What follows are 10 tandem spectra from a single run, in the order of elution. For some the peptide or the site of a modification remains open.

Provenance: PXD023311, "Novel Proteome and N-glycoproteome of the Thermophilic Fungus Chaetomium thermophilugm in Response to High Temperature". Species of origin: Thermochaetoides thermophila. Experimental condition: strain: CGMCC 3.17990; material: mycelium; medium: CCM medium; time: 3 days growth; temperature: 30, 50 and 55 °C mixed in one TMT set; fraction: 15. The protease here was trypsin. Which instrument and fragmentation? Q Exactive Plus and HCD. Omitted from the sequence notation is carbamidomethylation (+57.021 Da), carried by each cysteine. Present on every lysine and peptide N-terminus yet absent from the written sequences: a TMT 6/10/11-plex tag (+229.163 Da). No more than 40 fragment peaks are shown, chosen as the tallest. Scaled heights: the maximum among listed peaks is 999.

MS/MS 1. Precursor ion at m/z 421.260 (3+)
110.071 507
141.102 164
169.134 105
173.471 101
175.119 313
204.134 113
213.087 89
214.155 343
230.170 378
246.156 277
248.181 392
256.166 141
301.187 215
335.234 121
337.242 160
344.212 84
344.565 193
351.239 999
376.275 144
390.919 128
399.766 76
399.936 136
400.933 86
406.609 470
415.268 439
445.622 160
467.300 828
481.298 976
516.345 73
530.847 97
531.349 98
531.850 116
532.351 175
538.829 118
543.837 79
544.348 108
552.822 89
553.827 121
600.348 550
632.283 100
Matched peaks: no ion series assigned
Match: no peptide assigned
Neutral mass: 1260.758 Da

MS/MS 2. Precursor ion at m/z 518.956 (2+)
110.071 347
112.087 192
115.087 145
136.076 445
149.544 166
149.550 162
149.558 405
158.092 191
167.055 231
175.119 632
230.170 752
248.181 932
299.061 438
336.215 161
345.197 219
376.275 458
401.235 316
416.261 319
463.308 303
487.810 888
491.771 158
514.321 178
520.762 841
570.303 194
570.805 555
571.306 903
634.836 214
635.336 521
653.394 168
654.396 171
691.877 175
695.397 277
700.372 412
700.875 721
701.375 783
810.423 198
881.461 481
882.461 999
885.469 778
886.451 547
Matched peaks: no ion series assigned
Match: none found
Neutral mass: 1035.897 Da

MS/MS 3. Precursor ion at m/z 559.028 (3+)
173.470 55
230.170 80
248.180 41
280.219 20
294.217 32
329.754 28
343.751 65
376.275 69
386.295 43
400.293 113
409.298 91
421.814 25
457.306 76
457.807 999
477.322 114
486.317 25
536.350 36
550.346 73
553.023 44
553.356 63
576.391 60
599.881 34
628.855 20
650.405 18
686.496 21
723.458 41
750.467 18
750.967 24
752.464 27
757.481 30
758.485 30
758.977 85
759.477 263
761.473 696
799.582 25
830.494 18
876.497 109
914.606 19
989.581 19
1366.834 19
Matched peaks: no ion series assigned
Match: unknown
Neutral mass: 1674.062 Da

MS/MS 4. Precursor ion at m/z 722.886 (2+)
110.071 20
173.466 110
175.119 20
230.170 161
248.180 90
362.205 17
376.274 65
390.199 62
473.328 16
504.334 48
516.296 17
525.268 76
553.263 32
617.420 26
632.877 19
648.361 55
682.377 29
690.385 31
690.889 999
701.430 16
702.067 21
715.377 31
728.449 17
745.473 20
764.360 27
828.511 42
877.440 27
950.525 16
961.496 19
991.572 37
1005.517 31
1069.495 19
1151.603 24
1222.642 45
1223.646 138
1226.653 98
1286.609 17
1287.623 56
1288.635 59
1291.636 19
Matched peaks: {"whole tag": 230.17, "a1": 362.21, "y1": 376.27, "b1": 390.20, "y2": 504.33, "a2": 525.27, "b2": 553.26, "y3": 617.42, "precursor-CH4SO++": 690.89, "y4-NH3": 728.45, "y4": 745.47, "b4-CH4SO": 764.36, "y5-CH4SO": 828.51, "b5-CH4SO": 877.44, "y6-CH4SO": 991.57, "b6": 1069.50}
Match: CYM(+15.99)QLQK
ID confidence: fairly confident, 90%
Also possible: -
Modifications: oxidation on M3
Share of listed intensity explained: 63%
Cleavages seen: 6 of 6
Neutral mass: 1443.757 Da
Order taken from the database: none

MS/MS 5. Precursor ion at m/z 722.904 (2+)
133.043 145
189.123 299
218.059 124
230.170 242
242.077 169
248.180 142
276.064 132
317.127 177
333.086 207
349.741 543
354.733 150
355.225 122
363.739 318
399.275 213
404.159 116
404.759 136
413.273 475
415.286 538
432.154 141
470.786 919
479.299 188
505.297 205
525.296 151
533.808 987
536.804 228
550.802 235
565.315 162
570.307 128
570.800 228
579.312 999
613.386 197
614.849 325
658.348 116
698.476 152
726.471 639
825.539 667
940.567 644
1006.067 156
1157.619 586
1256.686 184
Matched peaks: no ion series assigned
Match: unknown
Neutral mass: 1443.793 Da

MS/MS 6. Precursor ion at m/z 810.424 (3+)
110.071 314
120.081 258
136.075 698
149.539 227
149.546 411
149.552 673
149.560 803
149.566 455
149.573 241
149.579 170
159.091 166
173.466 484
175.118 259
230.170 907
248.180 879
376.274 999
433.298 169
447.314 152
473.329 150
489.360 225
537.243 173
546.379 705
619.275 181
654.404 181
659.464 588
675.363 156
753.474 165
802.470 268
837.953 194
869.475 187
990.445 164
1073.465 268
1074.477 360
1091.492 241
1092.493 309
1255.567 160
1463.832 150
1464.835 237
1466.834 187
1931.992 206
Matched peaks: {"imm(Y)": 136.08, "whole tag": 230.17, "y1": 376.27, "y2": 489.36, "y3": 546.38, "y4": 659.46, "b7": 990.45, "b8-H2O": 1073.47, "b8-H2O iso1": 1074.48, "b8": 1091.49, "b8 iso1": 1092.49}
Match: CGIEDDATYAGTSTVLGIK
ID confidence: fairly confident, 90%
Also possible: -
Modifications: only the fixed ones
Share of listed intensity explained: 40%
Cleavages seen: 6 of 18
Neutral mass: 2428.250 Da
Order taken from the database: C1-A7, Y9-V15

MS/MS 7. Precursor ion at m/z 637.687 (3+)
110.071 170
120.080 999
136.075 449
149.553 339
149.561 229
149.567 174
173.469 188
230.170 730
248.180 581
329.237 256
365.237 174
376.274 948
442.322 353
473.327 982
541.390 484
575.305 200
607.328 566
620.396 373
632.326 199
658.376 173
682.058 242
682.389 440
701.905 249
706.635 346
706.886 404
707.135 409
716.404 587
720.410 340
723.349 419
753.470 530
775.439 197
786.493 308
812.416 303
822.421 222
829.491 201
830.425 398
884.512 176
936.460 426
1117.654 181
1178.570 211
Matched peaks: {"imm(F)": 120.08, "imm(Y)": 136.08, "whole tag": 230.17, "b1": 329.24, "y1": 376.27, "y2": 473.33, "b3": 575.31, "y3": 620.40, "b4": 632.33, "b6-H2O": 812.42, "b6": 830.43, "b9": 1178.57}
Match: VMDGPTYQGIFPK
ID confidence: confident, 98%
Also possible: -
Modifications: only the fixed ones
Share of listed intensity explained: 40%
Cleavages seen: 8 of 12
Neutral mass: 1910.039 Da
Order taken from the database: M2-D3, P5-T6, Y7-G9

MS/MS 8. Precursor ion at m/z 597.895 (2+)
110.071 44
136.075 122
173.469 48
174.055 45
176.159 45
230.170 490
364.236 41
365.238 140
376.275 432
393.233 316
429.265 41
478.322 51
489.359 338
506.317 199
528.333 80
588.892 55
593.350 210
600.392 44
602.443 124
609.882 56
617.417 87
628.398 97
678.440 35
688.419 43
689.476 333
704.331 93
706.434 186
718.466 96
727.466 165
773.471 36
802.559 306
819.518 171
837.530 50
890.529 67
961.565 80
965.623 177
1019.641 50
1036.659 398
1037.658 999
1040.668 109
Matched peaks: no ion series assigned
Match: no reliable match
Neutral mass: 1193.775 Da

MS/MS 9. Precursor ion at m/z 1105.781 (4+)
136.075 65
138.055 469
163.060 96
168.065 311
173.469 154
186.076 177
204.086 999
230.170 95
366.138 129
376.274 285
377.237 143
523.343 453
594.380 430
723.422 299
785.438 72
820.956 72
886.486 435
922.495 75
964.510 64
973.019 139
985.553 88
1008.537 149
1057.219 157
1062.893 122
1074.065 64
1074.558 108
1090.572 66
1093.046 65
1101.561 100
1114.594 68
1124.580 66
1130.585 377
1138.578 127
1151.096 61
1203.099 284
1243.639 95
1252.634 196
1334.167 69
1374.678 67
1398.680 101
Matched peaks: no ion series assigned
Match: no peptide assigned
Neutral mass: 4419.095 Da

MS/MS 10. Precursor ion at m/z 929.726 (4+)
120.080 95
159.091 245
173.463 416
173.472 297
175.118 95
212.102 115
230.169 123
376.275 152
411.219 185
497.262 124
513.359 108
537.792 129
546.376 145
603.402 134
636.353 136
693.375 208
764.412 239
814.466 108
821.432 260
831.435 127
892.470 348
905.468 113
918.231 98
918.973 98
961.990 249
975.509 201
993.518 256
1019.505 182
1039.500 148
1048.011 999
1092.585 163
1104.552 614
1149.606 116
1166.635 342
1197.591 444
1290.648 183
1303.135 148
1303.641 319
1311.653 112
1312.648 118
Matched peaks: no ion series assigned
Match: none found
Neutral mass: 3714.875 Da